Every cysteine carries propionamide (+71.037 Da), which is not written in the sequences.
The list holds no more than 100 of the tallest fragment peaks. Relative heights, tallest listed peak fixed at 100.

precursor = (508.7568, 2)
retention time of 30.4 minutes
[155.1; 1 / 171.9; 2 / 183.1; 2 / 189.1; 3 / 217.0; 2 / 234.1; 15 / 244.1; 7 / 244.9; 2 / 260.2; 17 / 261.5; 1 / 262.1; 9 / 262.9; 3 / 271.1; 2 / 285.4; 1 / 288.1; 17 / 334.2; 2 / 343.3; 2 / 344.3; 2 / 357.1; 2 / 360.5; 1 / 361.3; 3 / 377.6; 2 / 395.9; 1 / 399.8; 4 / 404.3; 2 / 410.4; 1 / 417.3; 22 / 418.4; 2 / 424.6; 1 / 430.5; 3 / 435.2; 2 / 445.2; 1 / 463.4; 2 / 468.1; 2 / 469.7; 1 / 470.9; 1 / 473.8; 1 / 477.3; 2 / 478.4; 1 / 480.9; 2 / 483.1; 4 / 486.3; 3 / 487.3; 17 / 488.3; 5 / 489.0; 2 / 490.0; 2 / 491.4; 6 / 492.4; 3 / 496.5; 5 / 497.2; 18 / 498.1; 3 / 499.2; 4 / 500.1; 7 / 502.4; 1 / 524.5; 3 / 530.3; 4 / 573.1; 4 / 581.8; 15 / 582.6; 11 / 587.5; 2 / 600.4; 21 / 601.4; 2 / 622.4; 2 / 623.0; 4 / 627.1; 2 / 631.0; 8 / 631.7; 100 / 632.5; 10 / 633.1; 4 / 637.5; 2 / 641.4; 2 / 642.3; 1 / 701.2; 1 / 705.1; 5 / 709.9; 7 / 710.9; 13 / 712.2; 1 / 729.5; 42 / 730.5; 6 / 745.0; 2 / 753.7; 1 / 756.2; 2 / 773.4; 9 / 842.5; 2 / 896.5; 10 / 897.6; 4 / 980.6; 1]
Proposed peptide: CLEIGGEPK [99%]
PTMs: only the fixed ones | Formula: C43H73N11O15S | Calculated mass: 1015.5008 Da | Share of listed intensity explained: 31% | Bond coverage: 4 of 8 | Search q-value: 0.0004 | Protein's organism: Eubacterium maltosivorans | Stretches of unproven order: C1-L2, G5-E7, P8-K9
Ion assignments:
487.3  y5
600.4  y6
729.5  y7
288.1  b2
417.3  b3
530.3  b4
773.4  b7
260.2  a2
418.4  b3 M+1
488.3  y5 M+1
601.4  y6 M+1
730.5  y7 M+1

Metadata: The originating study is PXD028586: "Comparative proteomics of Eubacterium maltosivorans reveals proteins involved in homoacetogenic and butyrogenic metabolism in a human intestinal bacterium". This sample is of Eubacterium maltosivorans origin. Sample conditions: material: cells; time: late exponential phase. Protease for the digest: trypsin. Which instrument and fragmentation? LTQ Orbitrap and CID. Expect fragment mass errors of up to 0.5 m/z.